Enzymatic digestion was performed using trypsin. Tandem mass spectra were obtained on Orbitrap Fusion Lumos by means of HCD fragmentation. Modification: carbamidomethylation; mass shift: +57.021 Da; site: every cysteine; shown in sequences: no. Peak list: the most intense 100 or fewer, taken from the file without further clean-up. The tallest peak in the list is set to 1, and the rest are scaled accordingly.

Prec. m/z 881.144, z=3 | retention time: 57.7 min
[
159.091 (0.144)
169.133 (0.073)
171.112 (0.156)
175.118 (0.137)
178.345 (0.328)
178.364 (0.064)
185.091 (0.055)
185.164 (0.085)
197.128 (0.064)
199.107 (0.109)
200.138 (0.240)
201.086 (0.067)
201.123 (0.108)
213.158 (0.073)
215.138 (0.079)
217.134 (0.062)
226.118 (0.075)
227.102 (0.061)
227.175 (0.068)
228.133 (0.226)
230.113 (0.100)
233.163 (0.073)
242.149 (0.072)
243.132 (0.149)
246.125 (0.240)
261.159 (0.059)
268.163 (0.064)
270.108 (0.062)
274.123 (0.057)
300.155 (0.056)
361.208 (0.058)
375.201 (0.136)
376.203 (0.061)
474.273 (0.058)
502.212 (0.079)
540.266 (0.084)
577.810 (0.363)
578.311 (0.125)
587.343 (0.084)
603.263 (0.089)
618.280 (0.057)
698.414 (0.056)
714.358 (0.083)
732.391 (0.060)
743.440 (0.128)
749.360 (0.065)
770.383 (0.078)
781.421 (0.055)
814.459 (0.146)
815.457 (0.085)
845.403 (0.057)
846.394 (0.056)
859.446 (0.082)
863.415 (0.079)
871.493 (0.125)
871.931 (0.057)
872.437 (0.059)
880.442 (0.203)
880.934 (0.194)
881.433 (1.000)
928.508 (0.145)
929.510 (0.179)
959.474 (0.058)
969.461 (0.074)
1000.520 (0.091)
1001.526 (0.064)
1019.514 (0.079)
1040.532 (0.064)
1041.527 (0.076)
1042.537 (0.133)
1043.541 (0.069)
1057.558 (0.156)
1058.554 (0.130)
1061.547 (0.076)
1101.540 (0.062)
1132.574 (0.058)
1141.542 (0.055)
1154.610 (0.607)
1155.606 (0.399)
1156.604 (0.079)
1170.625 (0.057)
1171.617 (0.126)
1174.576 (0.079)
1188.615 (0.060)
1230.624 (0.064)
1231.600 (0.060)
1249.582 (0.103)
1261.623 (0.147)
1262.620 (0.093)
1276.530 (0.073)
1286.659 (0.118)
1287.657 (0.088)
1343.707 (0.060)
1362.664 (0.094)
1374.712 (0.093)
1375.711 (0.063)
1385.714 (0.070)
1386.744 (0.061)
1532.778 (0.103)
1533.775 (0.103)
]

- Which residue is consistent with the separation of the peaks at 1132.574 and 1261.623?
  Delta = 129.049; match: glutamate (E) (residue mass 129.043).

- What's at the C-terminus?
  R = arginine.

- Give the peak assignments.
  y1	175.118
b2	201.086
internal IPG	268.163
internal LAD	300.155
y4	474.273
y11++	577.810
y11++ iso1	578.311
y5	587.343
y7	743.440
y8	871.493
b9	1019.514
y10-NH3	1040.532
y10-NH3 iso1	1041.527
y10	1057.558
y10 iso1	1058.554
b10	1132.574
y11	1154.610
y11 iso1	1155.606
y11 iso2	1156.604
b11	1261.623
b11 iso1	1262.620
b12	1374.712
b12 iso1	1375.711

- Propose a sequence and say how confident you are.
  EALADLDYKLEIIPGEQGVIEVAR (0.98)

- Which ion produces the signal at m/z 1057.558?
  You are looking at y10 at m/z 1057.558, which corresponds to the last 10 residues (GEQGVIEVAR), charge 1+.

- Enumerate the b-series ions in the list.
  b2, b9, b10, b11 and b12.

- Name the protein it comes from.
  1-deoxy-D-xylulose 5-phosphate reductoisomerase, chloroplastic (DXR, Q9XFS9), residues 146 to 169.